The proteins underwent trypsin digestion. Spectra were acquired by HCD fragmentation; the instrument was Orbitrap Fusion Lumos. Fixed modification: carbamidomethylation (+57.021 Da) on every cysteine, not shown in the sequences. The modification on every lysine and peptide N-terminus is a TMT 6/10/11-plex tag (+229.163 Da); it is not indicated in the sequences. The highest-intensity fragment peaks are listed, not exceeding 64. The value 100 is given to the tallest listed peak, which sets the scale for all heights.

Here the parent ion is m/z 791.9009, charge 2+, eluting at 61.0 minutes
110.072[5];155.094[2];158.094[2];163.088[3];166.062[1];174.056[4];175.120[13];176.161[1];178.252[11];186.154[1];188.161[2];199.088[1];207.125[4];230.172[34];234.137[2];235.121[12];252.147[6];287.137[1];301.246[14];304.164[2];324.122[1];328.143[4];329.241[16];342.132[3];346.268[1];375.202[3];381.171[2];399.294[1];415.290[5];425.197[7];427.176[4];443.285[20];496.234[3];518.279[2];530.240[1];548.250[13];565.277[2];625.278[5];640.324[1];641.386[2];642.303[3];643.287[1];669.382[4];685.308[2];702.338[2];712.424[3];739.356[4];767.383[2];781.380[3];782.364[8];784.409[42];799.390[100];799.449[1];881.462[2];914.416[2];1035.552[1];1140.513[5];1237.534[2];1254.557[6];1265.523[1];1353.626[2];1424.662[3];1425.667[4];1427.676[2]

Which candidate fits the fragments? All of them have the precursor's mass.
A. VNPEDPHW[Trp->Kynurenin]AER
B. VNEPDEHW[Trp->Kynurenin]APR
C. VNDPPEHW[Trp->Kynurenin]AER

The answer is A, VNPEDPHW[Trp->Kynurenin]AER.

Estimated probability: 0.90
Peaks accounted for: 110.072 immonium H, 158.094 y1-NH3+, 175.120 y1+, 207.125 internal PH-CO, 230.172 cleaved tag, 235.121 internal PH, 287.137 y2-NH3+, 301.246 a1+, 304.164 y2+, 324.122 internal PED-H2O, 328.143 internal HW[Trp->Kynurenin], 329.241 b1+, 342.132 internal PED, 375.202 y3+, 415.290 a2+, 425.197 internal PHW[Trp->Kynurenin], 443.285 b2+, 496.234 internal PHW[Trp->Kynurenin]A, 548.250 y4-NH3+, 565.277 y4+, 625.278 internal PHW[Trp->Kynurenin]AE, 640.324 b9++, 641.386 a4+, 669.382 b4+, 685.308 y5-NH3+, 702.338 y5+, 767.383 b5-NH3+, 781.380 y6-H2O+, 782.364 y6-NH3+, 784.409 b5+, 799.390 y6+, 881.462 b6+, 914.416 y7+, 1140.513 y9+, 1237.534 y10-NH3+, 1254.557 y10+